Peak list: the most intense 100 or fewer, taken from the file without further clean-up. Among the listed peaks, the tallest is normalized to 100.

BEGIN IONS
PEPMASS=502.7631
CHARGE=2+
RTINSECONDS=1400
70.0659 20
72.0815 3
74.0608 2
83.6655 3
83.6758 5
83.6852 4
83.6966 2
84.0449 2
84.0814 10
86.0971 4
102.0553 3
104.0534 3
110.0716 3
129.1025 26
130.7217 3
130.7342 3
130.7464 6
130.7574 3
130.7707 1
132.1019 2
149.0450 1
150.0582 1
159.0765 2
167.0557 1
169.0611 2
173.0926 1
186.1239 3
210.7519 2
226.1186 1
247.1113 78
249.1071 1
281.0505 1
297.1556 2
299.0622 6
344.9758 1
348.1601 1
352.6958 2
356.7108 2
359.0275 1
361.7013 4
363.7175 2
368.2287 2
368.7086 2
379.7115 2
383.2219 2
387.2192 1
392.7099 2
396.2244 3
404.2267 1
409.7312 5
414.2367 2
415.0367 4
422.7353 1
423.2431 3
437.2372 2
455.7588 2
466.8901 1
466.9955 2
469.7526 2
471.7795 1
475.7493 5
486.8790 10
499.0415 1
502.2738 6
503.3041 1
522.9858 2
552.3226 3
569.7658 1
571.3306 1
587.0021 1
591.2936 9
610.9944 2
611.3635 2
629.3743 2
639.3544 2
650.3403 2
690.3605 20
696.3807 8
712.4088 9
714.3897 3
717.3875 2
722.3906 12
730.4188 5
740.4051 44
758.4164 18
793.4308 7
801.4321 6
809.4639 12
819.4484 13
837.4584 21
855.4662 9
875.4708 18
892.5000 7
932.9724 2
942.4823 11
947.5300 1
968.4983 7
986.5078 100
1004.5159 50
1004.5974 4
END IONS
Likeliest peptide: EGKVRSTPM (prob. 0.99)
Calculated monoisotopic mass: 1003.5121 Da | Intensity explained: 49% | Bonds covered: 7 of 8 | Source protein: PDZK1-interacting protein 1 (PDZK1IP1, Q13113) | Location: 106-114 | Species: Homo sapiens | Neutral mass: 1003.512 Da | Residues whose order the peaks leave open: R5-S6
Interpreted peaks: 70.0659 is immonium P, 72.0815 is immonium V, 74.0608 is immonium T, 84.0449 is immonium E-H2O, 84.0814 is immonium K-NH3, 102.0553 is a1, 104.0534 is immonium M, 150.0582 is y1, 159.0765 is a2, 169.0611 is b2-H2O, 247.1113 is y2, 297.1556 is b3-H2O, 348.1601 is y3, 379.7115 is b7^2+, 396.2244 is b4-H2O, 409.7312 is y7^2+, 414.2367 is b4, 552.3226 is b5-H2O, 591.2936 is y5, 639.3544 is b6-H2O, 690.3605 is y6, 730.4188 is a7, 740.4051 is b7-H2O, 758.4164 is b7, 801.4321 is y7-NH3, 837.4584 is b8-H2O, 855.4662 is b8, 875.4708 is y8, 1004.5159 is precursor

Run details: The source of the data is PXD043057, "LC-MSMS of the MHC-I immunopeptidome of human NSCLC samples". The analysed material came from Homo sapiens. Sample conditions: material: lung tumor tissue; clinical group: non-small cell lung carcinoma; extract: MHC class I immunoprecipitation (W6/32), eluted peptides. Enzyme field: none; sample not digested. Instrument | orbitrap.